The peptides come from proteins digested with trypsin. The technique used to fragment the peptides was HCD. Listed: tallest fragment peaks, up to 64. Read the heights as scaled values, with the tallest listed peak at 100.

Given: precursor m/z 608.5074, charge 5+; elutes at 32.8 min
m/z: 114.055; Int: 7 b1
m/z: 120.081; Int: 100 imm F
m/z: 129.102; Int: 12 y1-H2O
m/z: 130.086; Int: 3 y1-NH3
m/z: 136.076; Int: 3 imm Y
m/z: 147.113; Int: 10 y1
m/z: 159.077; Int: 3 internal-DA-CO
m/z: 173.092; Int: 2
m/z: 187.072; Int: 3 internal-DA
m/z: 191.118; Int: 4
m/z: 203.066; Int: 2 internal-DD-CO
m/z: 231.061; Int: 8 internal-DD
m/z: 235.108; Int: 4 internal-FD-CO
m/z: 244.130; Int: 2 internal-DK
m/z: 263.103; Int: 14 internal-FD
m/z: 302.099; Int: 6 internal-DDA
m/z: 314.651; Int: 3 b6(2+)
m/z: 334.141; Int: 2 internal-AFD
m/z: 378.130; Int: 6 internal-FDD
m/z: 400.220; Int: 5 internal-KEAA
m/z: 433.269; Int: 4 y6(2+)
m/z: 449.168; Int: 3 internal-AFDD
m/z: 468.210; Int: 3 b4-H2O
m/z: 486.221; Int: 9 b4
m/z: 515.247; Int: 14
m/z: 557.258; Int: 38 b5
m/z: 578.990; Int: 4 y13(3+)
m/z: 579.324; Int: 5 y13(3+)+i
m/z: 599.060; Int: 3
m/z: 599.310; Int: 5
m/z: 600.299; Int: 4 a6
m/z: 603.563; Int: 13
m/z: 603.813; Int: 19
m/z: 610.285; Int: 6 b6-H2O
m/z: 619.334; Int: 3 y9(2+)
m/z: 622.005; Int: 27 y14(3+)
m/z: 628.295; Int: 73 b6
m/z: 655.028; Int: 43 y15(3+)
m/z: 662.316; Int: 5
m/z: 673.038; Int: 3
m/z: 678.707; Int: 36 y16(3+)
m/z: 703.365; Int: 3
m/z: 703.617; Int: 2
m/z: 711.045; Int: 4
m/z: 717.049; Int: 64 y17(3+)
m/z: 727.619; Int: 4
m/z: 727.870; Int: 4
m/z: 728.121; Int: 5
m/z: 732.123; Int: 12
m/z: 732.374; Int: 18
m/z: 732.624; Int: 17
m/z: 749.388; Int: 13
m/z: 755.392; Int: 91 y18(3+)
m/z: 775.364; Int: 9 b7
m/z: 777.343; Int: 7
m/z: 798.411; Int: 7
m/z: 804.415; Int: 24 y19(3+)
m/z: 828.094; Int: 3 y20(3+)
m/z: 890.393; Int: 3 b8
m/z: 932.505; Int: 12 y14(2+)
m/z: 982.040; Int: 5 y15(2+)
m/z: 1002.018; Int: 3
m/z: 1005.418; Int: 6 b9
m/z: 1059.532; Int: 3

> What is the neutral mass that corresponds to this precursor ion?
Applying (m/z − 1.00728) × 5 yields 3037.501 Da.

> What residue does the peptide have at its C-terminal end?
Lysine (K)

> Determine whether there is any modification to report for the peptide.
Yes. Modification entry: acetylation on the N-terminus.

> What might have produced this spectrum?
[Acetyl]-ADKEAAFDDAVEERVINEEYKIWKK 99%

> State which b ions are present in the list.
b1, b4, b5, b6, b7, b8 and b9.

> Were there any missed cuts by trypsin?
4, located after K3, R14, K21 and K24.

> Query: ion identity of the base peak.
m/z 120.081 is identified as imm F, representing the immonium ion of phenylalanine.

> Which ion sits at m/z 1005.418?
The m/z 1005.418 peak is b9, meaning the first 9 residues (ADKEAAFDD), charge 1+.